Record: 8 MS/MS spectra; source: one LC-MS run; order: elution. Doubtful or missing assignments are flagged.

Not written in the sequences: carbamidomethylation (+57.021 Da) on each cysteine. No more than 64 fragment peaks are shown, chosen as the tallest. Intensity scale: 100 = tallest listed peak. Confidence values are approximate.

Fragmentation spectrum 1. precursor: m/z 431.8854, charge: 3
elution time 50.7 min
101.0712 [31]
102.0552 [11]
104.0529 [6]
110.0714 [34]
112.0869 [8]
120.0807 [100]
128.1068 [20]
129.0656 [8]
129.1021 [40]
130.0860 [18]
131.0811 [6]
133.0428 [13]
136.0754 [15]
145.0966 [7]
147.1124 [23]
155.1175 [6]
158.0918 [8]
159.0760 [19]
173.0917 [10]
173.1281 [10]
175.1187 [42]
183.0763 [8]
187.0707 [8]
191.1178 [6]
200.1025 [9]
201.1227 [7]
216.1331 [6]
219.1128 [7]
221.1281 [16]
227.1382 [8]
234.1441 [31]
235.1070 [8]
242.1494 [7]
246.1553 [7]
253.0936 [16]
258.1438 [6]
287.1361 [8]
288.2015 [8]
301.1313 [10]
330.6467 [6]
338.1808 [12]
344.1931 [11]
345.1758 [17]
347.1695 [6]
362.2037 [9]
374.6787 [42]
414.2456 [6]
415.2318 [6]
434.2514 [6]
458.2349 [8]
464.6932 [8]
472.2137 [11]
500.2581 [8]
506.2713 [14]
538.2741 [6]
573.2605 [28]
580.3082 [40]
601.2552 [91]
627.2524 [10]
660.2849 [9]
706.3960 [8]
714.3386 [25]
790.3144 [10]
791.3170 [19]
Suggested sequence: no confident match

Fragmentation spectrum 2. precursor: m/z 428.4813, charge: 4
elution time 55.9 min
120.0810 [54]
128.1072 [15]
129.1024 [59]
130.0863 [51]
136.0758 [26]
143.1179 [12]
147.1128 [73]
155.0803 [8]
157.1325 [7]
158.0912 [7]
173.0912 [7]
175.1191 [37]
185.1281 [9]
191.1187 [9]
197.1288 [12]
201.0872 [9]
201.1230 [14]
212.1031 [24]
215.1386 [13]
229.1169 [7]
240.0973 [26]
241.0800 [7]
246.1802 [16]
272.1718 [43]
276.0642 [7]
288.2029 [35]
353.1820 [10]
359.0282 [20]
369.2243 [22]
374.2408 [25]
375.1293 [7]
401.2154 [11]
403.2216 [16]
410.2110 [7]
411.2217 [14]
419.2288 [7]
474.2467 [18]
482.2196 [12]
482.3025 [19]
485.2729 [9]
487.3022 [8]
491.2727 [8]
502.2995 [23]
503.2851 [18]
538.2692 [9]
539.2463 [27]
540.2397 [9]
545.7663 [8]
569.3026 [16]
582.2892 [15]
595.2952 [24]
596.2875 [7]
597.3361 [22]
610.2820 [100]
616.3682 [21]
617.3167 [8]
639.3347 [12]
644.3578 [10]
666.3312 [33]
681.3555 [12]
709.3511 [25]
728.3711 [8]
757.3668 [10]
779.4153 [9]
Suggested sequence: (+26)-KHQALQAEIAGHEPR
Estimated confidence: low
Peak annotations: 158.0912 (y1-NH3) | 175.1191 (y1) | 272.1718 (y2) | 401.2154 (y3) | 474.2467 (b4-NH3) | 491.2727 (b4) | 538.2692 (y4) | 545.7663 (y10-NH3^2) | 595.2952 (y5) | 666.3312 (y6) | 779.4153 (y7)

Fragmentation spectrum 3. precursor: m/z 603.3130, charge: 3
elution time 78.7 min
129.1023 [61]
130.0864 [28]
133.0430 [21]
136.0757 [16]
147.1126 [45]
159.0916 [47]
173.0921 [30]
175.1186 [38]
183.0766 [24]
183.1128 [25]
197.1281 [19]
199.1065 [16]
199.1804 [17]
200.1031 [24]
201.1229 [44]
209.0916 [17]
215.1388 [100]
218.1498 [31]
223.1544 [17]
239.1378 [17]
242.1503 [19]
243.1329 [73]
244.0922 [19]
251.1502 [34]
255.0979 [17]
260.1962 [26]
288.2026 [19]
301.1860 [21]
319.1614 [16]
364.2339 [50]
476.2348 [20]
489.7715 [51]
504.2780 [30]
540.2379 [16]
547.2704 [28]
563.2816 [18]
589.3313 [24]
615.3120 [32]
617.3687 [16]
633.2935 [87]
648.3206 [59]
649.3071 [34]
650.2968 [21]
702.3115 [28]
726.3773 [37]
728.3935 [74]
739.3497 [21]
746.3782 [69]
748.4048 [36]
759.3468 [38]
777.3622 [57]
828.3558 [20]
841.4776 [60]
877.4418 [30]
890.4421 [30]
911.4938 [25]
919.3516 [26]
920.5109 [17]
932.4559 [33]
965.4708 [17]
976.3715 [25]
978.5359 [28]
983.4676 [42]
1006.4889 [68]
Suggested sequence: IENPN(deam)SLQDQSHALLK
Estimated confidence: low
Could also be: IENPNSLQ(deam)DQSHALLK, very low
The fragments leave the site open.
Peak annotations, taking the likeliest candidate: 129.1023 (y1-H2O) | 130.0864 (y1-NH3) | 147.1126 (y1) | 215.1388 (a2) | 243.1329 (b2) | 260.1962 (y2) | 726.3773 (y13^2) | 911.4938 (y8)

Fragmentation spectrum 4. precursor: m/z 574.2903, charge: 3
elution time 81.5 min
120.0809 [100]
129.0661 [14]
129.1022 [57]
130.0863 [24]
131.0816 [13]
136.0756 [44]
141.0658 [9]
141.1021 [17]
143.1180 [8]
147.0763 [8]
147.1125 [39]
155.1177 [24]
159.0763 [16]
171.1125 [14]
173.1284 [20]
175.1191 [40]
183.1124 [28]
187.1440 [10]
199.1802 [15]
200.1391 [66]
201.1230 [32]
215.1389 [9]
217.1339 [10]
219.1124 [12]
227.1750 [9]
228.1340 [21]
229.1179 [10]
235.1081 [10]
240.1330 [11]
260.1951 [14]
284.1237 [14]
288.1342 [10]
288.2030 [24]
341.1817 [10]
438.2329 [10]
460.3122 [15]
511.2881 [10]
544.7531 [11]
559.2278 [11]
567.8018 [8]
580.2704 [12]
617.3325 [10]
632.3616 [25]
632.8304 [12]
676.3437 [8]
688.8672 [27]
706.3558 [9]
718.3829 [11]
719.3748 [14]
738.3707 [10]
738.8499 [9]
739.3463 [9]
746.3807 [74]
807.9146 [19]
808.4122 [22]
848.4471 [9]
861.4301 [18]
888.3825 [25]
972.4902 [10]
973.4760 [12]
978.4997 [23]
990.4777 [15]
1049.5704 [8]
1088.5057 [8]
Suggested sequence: QKTPFQENDGDSLLK with an M+1 precursor
Estimated confidence: high
Peak annotations: 120.0809 (b2-H2O^2) | 129.1022 (y1-H2O) | 130.0863 (y1-NH3) | 147.1125 (y1) | 187.1440 (y3^2) | 228.1340 (b4^2) | 240.1330 (b2-NH3) | 260.1951 (y2) | 341.1817 (b3-NH3) | 438.2329 (b4-NH3) | 460.3122 (y4) | 544.7531 (b9^2) | 632.3616 (y6) | 861.4301 (y8) | 973.4760 (b8) | 990.4777 (y9) | 1088.5057 (b9)

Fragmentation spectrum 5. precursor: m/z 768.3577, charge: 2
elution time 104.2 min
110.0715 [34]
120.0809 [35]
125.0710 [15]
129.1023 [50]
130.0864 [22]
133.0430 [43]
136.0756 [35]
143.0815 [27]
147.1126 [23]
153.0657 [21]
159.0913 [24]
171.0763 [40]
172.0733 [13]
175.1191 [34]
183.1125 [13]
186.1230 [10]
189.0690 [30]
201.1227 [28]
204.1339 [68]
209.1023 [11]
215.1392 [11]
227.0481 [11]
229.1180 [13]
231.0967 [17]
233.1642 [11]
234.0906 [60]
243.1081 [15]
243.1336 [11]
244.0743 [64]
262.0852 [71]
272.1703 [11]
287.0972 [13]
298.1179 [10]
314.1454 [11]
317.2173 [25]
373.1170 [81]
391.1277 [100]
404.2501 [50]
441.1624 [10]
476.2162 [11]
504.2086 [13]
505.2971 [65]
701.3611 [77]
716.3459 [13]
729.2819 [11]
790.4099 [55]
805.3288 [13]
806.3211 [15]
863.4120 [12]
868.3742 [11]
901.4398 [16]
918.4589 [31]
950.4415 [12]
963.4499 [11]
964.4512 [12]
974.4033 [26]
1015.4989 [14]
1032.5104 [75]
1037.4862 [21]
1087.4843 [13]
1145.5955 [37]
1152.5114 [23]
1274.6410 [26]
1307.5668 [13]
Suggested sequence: no confident match

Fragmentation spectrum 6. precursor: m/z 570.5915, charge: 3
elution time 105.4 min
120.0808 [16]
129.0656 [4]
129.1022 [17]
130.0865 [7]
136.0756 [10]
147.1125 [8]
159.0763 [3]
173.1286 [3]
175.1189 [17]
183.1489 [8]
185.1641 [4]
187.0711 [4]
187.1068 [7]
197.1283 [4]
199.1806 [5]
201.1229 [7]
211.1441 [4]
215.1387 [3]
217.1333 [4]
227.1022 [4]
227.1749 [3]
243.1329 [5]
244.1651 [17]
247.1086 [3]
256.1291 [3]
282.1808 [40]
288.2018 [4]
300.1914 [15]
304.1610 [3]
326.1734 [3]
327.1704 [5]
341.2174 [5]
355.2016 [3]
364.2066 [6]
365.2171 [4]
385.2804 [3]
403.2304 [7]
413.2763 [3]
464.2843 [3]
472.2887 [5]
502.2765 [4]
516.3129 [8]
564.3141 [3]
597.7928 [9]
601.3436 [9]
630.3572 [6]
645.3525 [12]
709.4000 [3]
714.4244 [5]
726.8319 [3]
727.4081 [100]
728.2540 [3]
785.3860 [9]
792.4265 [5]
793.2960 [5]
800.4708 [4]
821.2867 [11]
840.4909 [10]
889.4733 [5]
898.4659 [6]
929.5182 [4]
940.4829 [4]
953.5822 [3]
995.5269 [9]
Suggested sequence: AGEEEPGEPFEIVER + a sodium ion in place of a proton (+21.982 Da) (site open)
Estimated confidence: fairly high
Peak annotations: 120.0808 (imm(F)) | 129.0656 (b2) | 175.1189 (y1) | 304.1610 (y2) | 403.2304 (y3) | 516.3129 (y4) | 597.7928 (y10^2) | 645.3525 (y5) | 726.8319 (y12^2) | 792.4265 (y6) | 793.2960 (a8) | 821.2867 (b8) | 889.4733 (y7)

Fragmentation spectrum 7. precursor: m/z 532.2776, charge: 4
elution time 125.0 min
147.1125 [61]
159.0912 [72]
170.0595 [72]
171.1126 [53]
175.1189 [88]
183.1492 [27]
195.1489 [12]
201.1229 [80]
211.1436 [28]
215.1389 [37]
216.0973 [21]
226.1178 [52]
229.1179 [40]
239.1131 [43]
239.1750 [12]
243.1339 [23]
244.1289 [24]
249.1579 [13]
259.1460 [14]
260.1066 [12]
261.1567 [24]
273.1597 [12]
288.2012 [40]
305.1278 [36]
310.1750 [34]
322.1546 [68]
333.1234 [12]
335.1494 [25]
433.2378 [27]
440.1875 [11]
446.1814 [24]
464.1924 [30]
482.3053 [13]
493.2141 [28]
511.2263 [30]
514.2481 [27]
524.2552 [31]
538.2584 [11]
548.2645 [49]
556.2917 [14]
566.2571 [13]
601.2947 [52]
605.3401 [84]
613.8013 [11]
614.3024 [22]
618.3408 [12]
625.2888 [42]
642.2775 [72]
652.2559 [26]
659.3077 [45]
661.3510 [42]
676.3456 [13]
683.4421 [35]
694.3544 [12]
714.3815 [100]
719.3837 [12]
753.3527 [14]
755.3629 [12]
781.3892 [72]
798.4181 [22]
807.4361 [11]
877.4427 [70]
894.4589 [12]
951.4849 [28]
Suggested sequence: (ac)-KLEMDLKDLEAHIDTANK
Estimated confidence: fairly high
Peak annotations: 147.1125 (y1) | 171.1126 (b1) | 244.1289 (y2-NH3) | 261.1567 (y2) | 433.2378 (y4) | 548.2645 (y5) | 556.2917 (y10^2) | 613.8013 (y11^2) | 642.2775 (b5-NH3) | 659.3077 (b5) | 661.3510 (y6) | 755.3629 (b6-NH3) | 781.3892 (y7-NH3) | 798.4181 (y7)

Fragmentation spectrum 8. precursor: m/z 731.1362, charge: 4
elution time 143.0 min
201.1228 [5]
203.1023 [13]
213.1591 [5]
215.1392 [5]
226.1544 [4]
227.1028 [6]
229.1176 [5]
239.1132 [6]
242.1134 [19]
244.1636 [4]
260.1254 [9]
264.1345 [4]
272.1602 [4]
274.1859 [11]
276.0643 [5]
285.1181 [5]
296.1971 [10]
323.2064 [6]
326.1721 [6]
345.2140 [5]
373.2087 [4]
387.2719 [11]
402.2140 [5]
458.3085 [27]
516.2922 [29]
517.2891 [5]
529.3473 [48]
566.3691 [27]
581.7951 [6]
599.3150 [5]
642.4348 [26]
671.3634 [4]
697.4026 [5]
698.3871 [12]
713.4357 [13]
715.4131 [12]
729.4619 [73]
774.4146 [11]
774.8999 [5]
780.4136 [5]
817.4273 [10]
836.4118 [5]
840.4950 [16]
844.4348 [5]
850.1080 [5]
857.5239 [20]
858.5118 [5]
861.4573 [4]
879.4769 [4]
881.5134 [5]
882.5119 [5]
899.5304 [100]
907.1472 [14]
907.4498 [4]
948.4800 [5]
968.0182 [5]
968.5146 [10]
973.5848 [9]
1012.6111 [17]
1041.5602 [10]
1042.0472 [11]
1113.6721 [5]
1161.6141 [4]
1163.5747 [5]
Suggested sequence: TTGIVETHFTFKNLHFRLFDVGGQR with an M+1 precursor
Estimated confidence: low
Could also be: TTGIVETHFTFKN(deam)LHFRLFDVGGQR, very low
Deamidation and a 13C precursor both add about 1 Da.
Peak annotations, taking the likeliest candidate: 203.1023 (b2) | 242.1134 (b3-H2O) | 260.1254 (b3) | 345.2140 (a4) | 373.2087 (b4) | 516.2922 (y5) | 850.1080 (y21^3) | 968.0182 (y16^2) | 968.5146 (y16^2 13C) | 1041.5602 (y17^2)

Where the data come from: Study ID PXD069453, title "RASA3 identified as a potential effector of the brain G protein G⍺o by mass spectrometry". Derived from Mus musculus. Experimental condition: material: whole brain lysate immunoprecipitate; treatment: anti-Gαo IP, GTPγS; dose: 100 µM nucleotide; extract: gel plug in-gel tryptic digest. Enzyme used for proteolysis: trypsin. The measurements were made on Q Exactive Plus.